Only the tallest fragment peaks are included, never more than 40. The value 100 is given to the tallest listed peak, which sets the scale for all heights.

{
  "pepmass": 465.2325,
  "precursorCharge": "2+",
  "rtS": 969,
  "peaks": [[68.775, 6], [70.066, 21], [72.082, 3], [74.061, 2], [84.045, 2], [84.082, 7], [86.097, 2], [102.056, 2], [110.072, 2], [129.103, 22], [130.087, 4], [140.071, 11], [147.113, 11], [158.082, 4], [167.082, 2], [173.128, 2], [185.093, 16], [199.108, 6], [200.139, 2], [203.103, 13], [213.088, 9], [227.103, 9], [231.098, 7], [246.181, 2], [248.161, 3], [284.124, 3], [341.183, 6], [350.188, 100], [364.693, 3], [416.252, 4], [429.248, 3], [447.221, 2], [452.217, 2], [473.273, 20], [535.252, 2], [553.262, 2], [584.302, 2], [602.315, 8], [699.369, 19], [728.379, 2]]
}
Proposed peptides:
* ETPEGPATK | 99%
Modified residues: none; Elemental formula: C39H64N10O16; Monoisotopic mass: 928.4502 Da; Mass error: +0.3 ppm; Bond coverage: 6 of 8; From protein: Mitochondrial antiviral-signaling protein (Mavs, Q8VCF0); Protein positions: 363-371; Organism: Mus musculus
Annotation: 70.066 imm P, 74.061 imm T, 84.045 imm E-H2O, 84.082 imm K-NH3, 102.056 a1+, 129.103 y1-H2O+, 130.087 y1-NH3+, 147.113 y1+, 199.108 internal TP, 203.103 a2+, 213.088 b2-H2O+, 227.103 internal PE, 231.098 b2+, 248.161 y2+, 284.124 internal PEG, 341.183 y7-H2O++, 350.188 y7++, 416.252 y4+, 452.217 internal PEGPA, 473.273 y5+, 553.262 internal PEGPAT, 584.302 y6-H2O+, 602.315 y6+, 699.369 y7+

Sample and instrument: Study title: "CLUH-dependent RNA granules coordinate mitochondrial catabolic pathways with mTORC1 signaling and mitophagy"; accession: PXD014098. The sample was prepared from Mus musculus. Sample details: material: primary hepatocytes; genotype: liver-specific Cluh knockout. Proteolysis was carried out with trypsin. Fragment spectra were generated by HCD and measured on Q Exactive.